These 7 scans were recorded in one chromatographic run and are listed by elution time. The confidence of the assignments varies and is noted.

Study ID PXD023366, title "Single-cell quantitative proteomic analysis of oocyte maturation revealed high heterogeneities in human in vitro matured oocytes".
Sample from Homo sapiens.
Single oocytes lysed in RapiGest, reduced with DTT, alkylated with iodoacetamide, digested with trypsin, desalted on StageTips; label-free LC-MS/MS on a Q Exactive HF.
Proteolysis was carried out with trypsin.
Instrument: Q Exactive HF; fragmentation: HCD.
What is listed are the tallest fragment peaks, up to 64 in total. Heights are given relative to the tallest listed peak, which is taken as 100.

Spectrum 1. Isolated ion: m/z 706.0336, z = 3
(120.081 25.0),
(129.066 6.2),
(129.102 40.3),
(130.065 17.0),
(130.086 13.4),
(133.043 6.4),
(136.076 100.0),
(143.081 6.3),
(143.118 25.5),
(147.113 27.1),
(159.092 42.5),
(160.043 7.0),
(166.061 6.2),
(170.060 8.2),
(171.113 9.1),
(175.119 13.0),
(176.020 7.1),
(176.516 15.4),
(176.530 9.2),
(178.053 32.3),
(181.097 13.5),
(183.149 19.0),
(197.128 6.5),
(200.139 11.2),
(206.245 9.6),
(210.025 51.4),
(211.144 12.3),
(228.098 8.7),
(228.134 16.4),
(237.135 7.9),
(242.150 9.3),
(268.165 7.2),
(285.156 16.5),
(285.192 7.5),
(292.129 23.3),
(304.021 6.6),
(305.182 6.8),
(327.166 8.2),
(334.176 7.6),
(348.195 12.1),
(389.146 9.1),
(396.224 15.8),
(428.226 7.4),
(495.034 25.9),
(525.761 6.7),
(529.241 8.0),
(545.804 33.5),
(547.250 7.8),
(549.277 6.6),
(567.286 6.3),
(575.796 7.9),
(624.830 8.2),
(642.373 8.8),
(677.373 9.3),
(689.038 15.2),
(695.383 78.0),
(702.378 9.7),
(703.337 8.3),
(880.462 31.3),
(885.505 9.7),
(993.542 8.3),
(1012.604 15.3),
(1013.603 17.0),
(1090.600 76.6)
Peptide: GLYQGYGSTVPLGQPGLSGHK
Estimated confidence: strong, 90%
Modified residues: none; Formula: C95H146N26O29; Precursor error: +1.9 ppm; Backbone bonds with an ion: 8 of 20; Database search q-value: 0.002; Termini: one end was not made by the enzyme; Residues whose order the peaks leave open: G1-L2, Q4-V10, G13-Q14, P15-L17, S18-H20
Peak labels: immonium Y = 136.076, y7 = 695.383, y11 = 1090.600, y1-H2O = 129.102, y11++ = 545.804, y9 = 880.462, y1 = 147.113, a2 = 143.118, internal PLGQ = 396.224, y1-NH3 = 130.086, y7++ = 348.195, y7-H2O = 677.373, b2 = 171.113, y10 = 993.542, b3 = 334.176, y4 = 428.226, internal PLG = 268.165, internal PGLSGH = 549.277

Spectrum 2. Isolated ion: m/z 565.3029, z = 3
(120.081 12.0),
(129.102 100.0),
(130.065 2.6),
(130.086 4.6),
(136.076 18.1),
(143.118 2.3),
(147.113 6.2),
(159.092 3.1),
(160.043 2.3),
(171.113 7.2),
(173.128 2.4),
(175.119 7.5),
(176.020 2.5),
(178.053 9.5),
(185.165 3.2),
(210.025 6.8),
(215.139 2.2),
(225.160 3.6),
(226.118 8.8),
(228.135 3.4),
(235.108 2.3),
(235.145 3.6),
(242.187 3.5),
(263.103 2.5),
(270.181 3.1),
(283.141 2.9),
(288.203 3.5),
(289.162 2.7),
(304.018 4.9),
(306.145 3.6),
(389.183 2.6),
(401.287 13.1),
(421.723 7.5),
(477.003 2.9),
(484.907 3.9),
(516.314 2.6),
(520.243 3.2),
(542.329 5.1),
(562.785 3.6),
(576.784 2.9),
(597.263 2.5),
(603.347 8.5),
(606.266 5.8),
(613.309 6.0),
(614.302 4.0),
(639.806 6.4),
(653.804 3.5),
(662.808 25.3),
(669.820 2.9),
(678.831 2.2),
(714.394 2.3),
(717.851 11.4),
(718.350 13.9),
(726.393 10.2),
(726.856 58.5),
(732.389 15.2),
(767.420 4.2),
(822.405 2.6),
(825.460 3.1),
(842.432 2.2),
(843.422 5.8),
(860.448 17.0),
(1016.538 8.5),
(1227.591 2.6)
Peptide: LKPQYLEELPGQLK with a potassium ion in place of a proton (+37.956 Da); the site is not settled
Estimated confidence: strong, 90%
Peak labels: y1-H2O = 129.102, y12++ = 726.856, immonium Y = 136.076, y12-NH3++ = 718.350, b12++ = 717.851, y1 = 147.113, y5 = 542.329, y1-NH3 = 130.086, y10++ = 614.302, y12+++ = 484.907, b2-NH3 = 225.160, b2 = 242.187, b8++ = 520.243, y11-NH3++ = 669.820, internal PGQ = 283.141, b9++ = 576.784, y10 = 1227.591, internal PQY = 389.183, y7 = 822.405

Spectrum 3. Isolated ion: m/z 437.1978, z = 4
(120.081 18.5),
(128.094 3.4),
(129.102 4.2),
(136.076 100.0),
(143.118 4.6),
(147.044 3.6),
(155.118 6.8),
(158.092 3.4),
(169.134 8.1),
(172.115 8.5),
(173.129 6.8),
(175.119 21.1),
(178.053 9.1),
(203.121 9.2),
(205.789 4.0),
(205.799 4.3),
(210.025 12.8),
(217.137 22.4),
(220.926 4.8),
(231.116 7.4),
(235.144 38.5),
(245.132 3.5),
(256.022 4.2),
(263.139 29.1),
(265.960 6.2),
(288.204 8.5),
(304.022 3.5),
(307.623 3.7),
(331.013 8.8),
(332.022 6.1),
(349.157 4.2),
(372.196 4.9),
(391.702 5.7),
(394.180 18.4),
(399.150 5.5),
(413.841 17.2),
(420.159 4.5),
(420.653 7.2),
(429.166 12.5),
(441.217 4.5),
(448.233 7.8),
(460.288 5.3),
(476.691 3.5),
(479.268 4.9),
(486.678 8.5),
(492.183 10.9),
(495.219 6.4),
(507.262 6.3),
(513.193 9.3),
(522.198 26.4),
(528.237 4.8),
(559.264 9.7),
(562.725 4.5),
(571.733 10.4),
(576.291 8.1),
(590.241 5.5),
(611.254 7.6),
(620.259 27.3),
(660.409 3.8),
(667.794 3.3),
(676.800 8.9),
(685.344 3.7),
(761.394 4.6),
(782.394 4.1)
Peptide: YVMLPVADQDQC(cam)IR, carrying a calcium ion in place of two protons (+37.947 Da) at an undetermined site
Estimated confidence: strong, 90%
Peak labels: immonium Y = 136.076, a2 = 235.144, b2 = 263.139, y10++ = 620.259, y8++ = 522.198, y1 = 175.119, b3 = 394.180, y9++ = 571.733, y4-NH3 = 559.264, y8-H2O++ = 513.193, internal VM-CO = 203.121, y11++ = 676.800, y2 = 288.204, y7++ = 486.678, y4 = 576.291, y3 = 448.233, y10-H2O++ = 611.254, internal VM = 231.116, b4 = 507.262, a4 = 479.268, y9-H2O++ = 562.725, b2-H2O = 245.132, y1-NH3 = 158.092, y11-H2O++ = 667.794

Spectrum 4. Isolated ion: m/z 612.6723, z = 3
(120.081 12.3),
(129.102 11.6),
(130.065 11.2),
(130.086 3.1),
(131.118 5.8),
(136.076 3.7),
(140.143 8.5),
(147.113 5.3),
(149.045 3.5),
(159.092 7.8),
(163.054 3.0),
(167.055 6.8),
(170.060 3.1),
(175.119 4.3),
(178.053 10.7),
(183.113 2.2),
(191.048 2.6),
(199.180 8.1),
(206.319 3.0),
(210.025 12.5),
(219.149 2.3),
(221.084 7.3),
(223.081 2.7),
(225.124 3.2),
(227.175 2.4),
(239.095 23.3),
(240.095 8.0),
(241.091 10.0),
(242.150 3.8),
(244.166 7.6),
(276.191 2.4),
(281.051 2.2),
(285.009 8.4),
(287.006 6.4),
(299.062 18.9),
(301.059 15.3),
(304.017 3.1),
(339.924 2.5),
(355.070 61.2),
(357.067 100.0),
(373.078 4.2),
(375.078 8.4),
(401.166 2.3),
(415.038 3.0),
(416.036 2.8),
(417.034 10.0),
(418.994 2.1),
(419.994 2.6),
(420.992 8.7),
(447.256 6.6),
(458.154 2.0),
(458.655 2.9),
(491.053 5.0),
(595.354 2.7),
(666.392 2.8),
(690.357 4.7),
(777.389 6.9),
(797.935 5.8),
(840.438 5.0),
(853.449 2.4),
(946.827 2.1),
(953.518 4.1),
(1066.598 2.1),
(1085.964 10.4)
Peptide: LQDDGIKLLCAALTHPK
Estimated confidence: strong, 90%
Modified residues: none; Formula: C81H138N22O24S; Precursor error: -1.3 ppm; Backbone bonds with an ion: 8 of 16; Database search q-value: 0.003; Residues whose order the peaks leave open: L1-Q2, D3-K7, C10-A11, L13-H15
Peak labels: y1-H2O = 129.102, y2 = 244.166, y15++ = 797.935, y1 = 147.113, y8 = 840.438, y9 = 953.518, b2 = 242.150, b2-NH3 = 225.124, y1-NH3 = 130.086, y6 = 666.392, y5 = 595.354, y16-NH3++ = 853.449, y10 = 1066.598

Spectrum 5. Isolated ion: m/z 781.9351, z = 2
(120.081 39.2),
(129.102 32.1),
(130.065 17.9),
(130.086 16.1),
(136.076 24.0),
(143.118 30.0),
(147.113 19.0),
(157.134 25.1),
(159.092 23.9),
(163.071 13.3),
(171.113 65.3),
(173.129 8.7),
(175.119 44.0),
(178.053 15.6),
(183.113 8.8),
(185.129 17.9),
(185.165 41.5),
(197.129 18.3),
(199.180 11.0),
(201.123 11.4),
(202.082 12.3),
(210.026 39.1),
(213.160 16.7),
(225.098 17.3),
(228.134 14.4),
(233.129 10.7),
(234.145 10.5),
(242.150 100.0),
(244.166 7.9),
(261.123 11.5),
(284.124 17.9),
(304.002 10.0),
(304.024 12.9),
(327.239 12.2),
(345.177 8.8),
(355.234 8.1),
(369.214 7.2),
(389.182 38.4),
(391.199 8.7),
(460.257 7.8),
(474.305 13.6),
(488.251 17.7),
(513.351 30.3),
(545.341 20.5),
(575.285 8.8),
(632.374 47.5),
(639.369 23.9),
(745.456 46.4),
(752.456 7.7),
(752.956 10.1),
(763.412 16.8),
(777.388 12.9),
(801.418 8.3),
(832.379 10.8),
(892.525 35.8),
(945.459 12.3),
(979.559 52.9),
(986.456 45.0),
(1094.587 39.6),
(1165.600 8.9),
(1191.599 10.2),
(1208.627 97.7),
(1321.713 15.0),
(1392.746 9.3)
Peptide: GLAINDSFLSASLVR
Estimated confidence: very strong, 99%
Modified residues: none; Formula: C69H115N19O22; Precursor error: +5.9 ppm; Backbone bonds with an ion: 11 of 14; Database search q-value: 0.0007; Termini: one end was not made by the enzyme; Residues whose order the peaks leave open: G1-L2, S12-V14
Peak labels: b3 = 242.150, y11 = 1208.627, b2 = 171.113, y9 = 979.559, y6 = 632.374, y7 = 745.456, y1 = 175.119, internal LV-CO = 185.165, y10 = 1094.587, immonium F = 120.081, y8 = 892.525, a2 = 143.118, internal LA-CO = 157.134, y5 = 545.341, internal LA = 185.129, internal LV = 213.160, y12 = 1321.713, internal IN = 228.134, y4 = 474.305, a4 = 327.239, internal LS = 201.123, y11-NH3 = 1191.599, y13 = 1392.746, internal LS-H2O = 183.113, internal LS-CO = 173.129, b4 = 355.234

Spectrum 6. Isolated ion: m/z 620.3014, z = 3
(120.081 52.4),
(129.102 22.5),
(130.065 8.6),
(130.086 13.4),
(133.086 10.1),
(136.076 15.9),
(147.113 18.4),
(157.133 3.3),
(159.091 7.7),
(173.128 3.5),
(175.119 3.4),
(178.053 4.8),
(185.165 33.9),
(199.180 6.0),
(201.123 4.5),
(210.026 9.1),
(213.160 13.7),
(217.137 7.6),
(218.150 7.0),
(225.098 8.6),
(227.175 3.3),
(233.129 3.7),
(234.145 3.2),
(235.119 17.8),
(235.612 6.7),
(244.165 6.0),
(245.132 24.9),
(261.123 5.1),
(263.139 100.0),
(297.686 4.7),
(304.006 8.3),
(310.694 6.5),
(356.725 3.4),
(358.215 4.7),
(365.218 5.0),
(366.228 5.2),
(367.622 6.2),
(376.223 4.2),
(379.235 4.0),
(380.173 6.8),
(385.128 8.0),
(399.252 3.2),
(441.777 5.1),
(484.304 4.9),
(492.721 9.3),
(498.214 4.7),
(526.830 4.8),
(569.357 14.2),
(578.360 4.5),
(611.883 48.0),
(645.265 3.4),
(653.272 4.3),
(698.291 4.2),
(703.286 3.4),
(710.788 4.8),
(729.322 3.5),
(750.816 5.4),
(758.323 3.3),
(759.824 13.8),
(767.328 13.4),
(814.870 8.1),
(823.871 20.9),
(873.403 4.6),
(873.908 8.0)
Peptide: LVILDNYDLASEWAAK with a calcium ion in place of two protons (+37.947 Da) (unlocalised)
Estimated confidence: weak, 40%
Peak labels: a2 = 185.165, y1-H2O = 129.102, y14++ = 823.871, y1 = 147.113, immonium Y = 136.076, b2 = 213.160, y13++ = 767.328, y1-NH3 = 130.086, y14-H2O++ = 814.870, y15++ isotope = 873.908, immonium W = 159.091, y2 = 218.150, y12++ = 710.788, y15++ = 873.403, y2-NH3 = 201.123, y11++ = 653.272, y13-H2O++ = 758.323

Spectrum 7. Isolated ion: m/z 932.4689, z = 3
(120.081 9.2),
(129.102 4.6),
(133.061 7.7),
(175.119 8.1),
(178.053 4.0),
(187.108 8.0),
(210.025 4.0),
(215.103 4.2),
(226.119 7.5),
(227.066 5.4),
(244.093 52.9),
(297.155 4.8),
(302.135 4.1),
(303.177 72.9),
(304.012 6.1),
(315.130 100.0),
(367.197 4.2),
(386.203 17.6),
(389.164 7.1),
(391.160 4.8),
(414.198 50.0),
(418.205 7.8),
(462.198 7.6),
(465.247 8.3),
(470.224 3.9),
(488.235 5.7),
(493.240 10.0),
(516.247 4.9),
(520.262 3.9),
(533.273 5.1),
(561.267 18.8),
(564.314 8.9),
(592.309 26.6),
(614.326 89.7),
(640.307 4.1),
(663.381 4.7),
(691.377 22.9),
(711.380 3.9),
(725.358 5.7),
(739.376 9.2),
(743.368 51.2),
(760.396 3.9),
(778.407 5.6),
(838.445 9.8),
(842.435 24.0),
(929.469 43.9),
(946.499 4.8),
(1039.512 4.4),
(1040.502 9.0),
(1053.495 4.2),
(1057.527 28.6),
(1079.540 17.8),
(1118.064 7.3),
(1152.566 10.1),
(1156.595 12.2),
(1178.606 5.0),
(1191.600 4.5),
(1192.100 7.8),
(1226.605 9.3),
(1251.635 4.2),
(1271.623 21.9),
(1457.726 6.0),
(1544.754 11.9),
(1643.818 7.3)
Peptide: DQAVFPQN(-nh3)GLVVSSVDVQSVEPVDQR
Estimated confidence: weak, 40%
Alternatives: DQAVFPQ(-nh3)NGLVVSSVDVQSVEPVDQR, very weak, 30%
Peak labels for the first candidate: b3 = 315.130, y5 = 614.326, y2 = 303.177, b2 = 244.093, y6 = 743.368, b4 = 414.198, y8 = 929.469, y9 = 1057.527, internal PQN(-nh3)GLV = 592.309, y7 = 842.435, y11 = 1271.623, b5 = 561.267, a4 = 386.203, y10 = 1156.595, y14 = 1544.754, b11 = 1152.566, internal PQN(-nh3)GL = 493.240, immonium F = 120.081, y9-NH3 = 1040.502, y1 = 175.119, internal VS = 187.108, y3 = 418.205, y22++ isotope = 1192.100, internal PQ = 226.119, y15 = 1643.818, y21++ = 1118.064, internal SSVD = 389.164, y13 = 1457.726, y6-H2O = 725.358, b2-NH3 = 227.066, a5 = 533.273, y22++ = 1191.600, y9-H2O = 1039.512, b12 = 1251.635, internal N(-nh3)GLV = 367.197, b10 = 1053.495, internal VD = 215.103, internal SVD = 302.135, b6-H2O = 640.307, y9-H2O++ = 520.262